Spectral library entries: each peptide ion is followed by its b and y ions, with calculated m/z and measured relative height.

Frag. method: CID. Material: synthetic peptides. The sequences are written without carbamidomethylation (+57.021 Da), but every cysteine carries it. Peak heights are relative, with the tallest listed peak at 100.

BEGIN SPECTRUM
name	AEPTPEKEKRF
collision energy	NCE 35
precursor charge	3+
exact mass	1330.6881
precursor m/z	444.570
m/z       I         Annotation
566.311   100.00    y9(2+)
201.087   8.29      b2
467.261   3.64      y7(2+)
517.785   0.54      y8(2+)
354.214   0.44      y5(2+)
450.282   0.31      y3
630.833   0.14      y10(2+)
933.515   0.11      y7
322.187   0.10      y2
625.283   0.09      b6
579.325   0.08      y4
399.187   0.07      b4
707.420   0.05      y5
290.166   0.03      y4(2+)
166.086   0.03      y1
225.645   0.02      y3(2+)
418.735   0.02      y6(2+)
298.140   0.02      b3
583.812   0.01      b10(2+)
882.420   0.01      b8
836.462   0.01      y6
753.378   0.01      b7
END SPECTRUM

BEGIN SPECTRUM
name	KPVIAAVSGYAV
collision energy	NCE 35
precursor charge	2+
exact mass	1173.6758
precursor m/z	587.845
m/z       I         Annotation
529.306   100.00    b11(2+)
986.567   57.28     b10
679.450   42.80     b7
493.787   22.72     b10(2+)
496.240   21.20     y5
1057.604  18.62     b11
438.307   15.45     b4
509.345   9.67      b5
189.123   9.32      y2
580.382   9.24      b6
766.482   8.73      b8
823.504   8.57      b9
737.383   6.60      y8
666.346   4.35      y7
325.223   4.01      b3
409.208   3.11      y4
850.467   2.70      y9
595.309   2.17      y6
352.187   1.91      y3
226.155   0.85      b2
949.535   0.65      y10
412.255   0.43      b9(2+)
340.229   0.16      b7(2+)
1046.588  0.07      y11
290.694   0.03      b6(2+)
END SPECTRUM

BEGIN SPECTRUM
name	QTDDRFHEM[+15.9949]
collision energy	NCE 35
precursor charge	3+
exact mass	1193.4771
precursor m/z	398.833
m/z       I         Annotation
425.679   100.00    y6(2+)
483.193   28.05     y7(2+)
368.166   12.56     y5(2+)
166.053   11.10     y1
345.140   7.26      b3
533.717   5.64      y8(2+)
295.096   4.33      y2
450.702   3.67      b7(2+)
382.172   3.52      b6(2+)
579.223   3.14      y4
432.155   1.86      y3
230.114   1.59      b2
460.167   0.75      b4
290.115   0.68      y4(2+)
308.638   0.47      b5(2+)
216.581   0.19      y3(2+)
735.324   0.18      y5
616.269   0.10      b5
END SPECTRUM

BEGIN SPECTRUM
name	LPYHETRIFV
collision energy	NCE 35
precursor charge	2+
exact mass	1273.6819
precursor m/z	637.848
m/z       I         Annotation
581.306   100.00    y9(2+)
579.309   85.74     b9(2+)
451.248   50.98     y7(2+)
532.780   40.53     y8(2+)
764.430   39.82     y6
901.489   39.43     y7
505.775   35.55     b8(2+)
449.233   27.17     b7(2+)
1064.552  20.69     y8
511.266   11.44     b4
1010.542  9.23      b8
897.458   8.31      b7
534.340   8.10      y4
265.155   7.38      y2
211.144   5.04      b2
374.207   4.56      b3
378.239   2.89      y3
1161.605  2.13      y9
741.357   1.73      b6
1157.610  1.56      b9
371.182   1.44      b6(2+)
318.197   1.21      y5(2+)
640.309   0.30      b5
END SPECTRUM

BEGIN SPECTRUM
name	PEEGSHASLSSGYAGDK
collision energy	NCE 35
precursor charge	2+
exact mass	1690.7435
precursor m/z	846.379
m/z       I         Annotation
984.463   100.00    y10
1055.500  89.75     y11
398.167   79.49     b8(2+)
784.347   73.49     y8
733.331   66.26     y15(2+)
708.295   53.42     b7
1192.559  41.87     y12
637.258   36.40     b6
773.326   34.96     b16(2+)
908.411   34.84     b9
1373.597  27.29     b14
697.315   26.46     y7
897.431   26.10     y9
1302.560  24.27     b13
1336.613  22.35     y14
610.283   21.20     y6
795.327   17.20     b8
390.198   17.13     y4
356.145   15.97     b3
1545.645  15.49     b16
797.853   15.21     y16(2+)
553.262   14.15     y5
668.810   12.70     y14(2+)
715.813   12.70     b15(2+)
995.443   12.41     b10
319.161   11.90     y3
1465.655  11.57     y15
1082.475  9.99      b11
596.783   9.07      y12(2+)
1279.591  8.94      y13
500.199   7.43      b5
1139.496  6.96      b12
413.167   6.19      b4
1430.618  5.58      b15
651.784   5.01      b13(2+)
570.252   3.29      b12(2+)
498.225   2.88      b10(2+)
262.140   2.84      y2
541.741   2.69      b11(2+)
449.219   2.12      y9(2+)
687.302   2.00      b14(2+)
528.254   1.55      y11(2+)
392.677   1.43      y8(2+)
1594.698  0.92      y16
END SPECTRUM

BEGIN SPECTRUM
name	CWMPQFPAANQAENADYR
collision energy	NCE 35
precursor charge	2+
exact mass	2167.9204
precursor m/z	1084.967
m/z       I         Annotation
846.392   100.00    y15(2+)
1319.597  82.57     y12
1691.777  49.29     y15
911.912   34.77     y16(2+)
850.337   23.74     b6
478.158   18.70     b3
1466.666  18.46     y13
838.369   10.71     y7
338.182   7.78      y2
1151.508  7.27      y10
638.289   6.96      y5
767.332   6.11      y6
347.117   5.92      b2
966.428   5.91      y8
1831.753  4.89      b16
733.837   4.21      y13(2+)
1331.566  3.89      b11
1018.427  3.48      b8
1822.818  3.20      y16
1222.545  3.01      y11
1716.726  2.99      b15
1531.646  2.96      b13
1402.603  2.85      b12
453.209   2.69      y3
703.269   2.62      b5
524.246   2.62      y4
947.390   2.53      b7
1203.507  1.96      b10
1004.952  1.82      y17(2+)
660.302   1.82      y12(2+)
1994.816  1.69      b17
1594.724  1.45      y14
1645.689  1.43      b14
797.866   1.40      y14(2+)
575.211   0.64      b4
1089.464  0.41      b9
540.739   0.29      y9(2+)
576.257   0.24      y10(2+)
1080.470  0.19      y9
END SPECTRUM

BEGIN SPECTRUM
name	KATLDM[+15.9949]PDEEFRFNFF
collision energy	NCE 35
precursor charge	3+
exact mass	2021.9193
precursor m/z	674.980
m/z       I         Annotation
929.427   100.00    b15(2+)
855.893   31.76     b14(2+)
725.338   19.92     b12(2+)
573.753   10.33     b10(2+)
574.266   10.33     y4
798.872   6.05      b13(2+)
647.287   5.12      b11(2+)
313.155   3.57      y2
877.436   3.25      y6
509.232   3.02      b9(2+)
444.710   1.96      b8(2+)
730.367   1.58      y5
1006.478  1.17      y7
529.298   1.01      b5
888.413   0.85      b8
1017.456  0.62      b9
805.335   0.58      y12(2+)
414.271   0.56      b4
1146.498  0.55      b10
625.777   0.50      y9(2+)
1135.521  0.49      y8
427.198   0.49      y3
568.264   0.45      y8(2+)
912.401   0.40      y14(2+)
503.743   0.38      y7(2+)
747.822   0.37      y11(2+)
439.221   0.28      y6(2+)
947.919   0.21      y15(2+)
773.386   0.18      b7
676.333   0.17      b6
301.187   0.15      b3
338.670   0.14      b6(2+)
387.197   0.11      b7(2+)
200.139   0.10      b2
1250.548  0.06      y9
365.687   0.04      y5(2+)
265.153   0.04      b5(2+)
1347.600  0.03      y10
END SPECTRUM

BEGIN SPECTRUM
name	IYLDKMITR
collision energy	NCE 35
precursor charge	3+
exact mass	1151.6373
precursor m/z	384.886
m/z       I         Annotation
438.752   100.00    y7(2+)
439.246   100.00    b7(2+)
520.284   53.32     y8(2+)
520.291   53.32     y4
277.155   13.48     b2
324.697   4.05      y5(2+)
276.167   3.12      y2
260.649   2.17      y4(2+)
175.119   2.06      y1
389.251   1.88      y3
489.770   0.96      b8(2+)
633.361   0.82      b5
390.239   0.80      b3
317.184   0.55      b5(2+)
505.266   0.53      b4
648.386   0.46      y5
764.401   0.42      b6
763.413   0.37      y6
195.129   0.30      y3(2+)
138.587   0.08      y2(2+)
382.210   0.03      y6(2+)
382.704   0.03      b6(2+)
877.485   0.03      b7
876.497   0.02      y7
END SPECTRUM

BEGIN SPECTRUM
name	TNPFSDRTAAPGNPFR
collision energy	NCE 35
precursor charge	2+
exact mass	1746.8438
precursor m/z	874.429
m/z       I         Annotation
543.794   100.00    y10(2+)
687.357   64.16     y6
758.394   57.47     y7
766.884   51.56     y14(2+)
1061.501  44.90     b10
930.479   39.40     y9
829.432   32.79     y8
1329.618  26.44     b13
818.379   23.50     b7
1573.739  13.83     b15
419.240   11.81     y3
990.464   7.77      b9
823.905   6.45      y15(2+)
590.305   4.85      y5
1086.580  4.53      y10
919.427   4.39      b8
1215.575  4.17      b12
533.283   3.95      y4
787.373   3.82      b15(2+)
601.307   3.63      y11(2+)
547.251   3.55      b5
718.357   3.14      y13(2+)
1201.607  2.54      y11
662.278   2.42      b6
665.313   2.34      b13(2+)
713.839   1.58      b14(2+)
1288.639  1.55      y12
460.217   1.49      b8(2+)
460.219   1.49      b4
531.254   1.44      b10(2+)
608.291   1.30      b12(2+)
1158.554  1.16      b11
322.187   0.75      y2
313.151   0.64      b3
1426.671  0.50      b14
415.219   0.45      y8(2+)
1435.708  0.20      y13
1646.803  0.19      y15
1532.760  0.12      y14
END SPECTRUM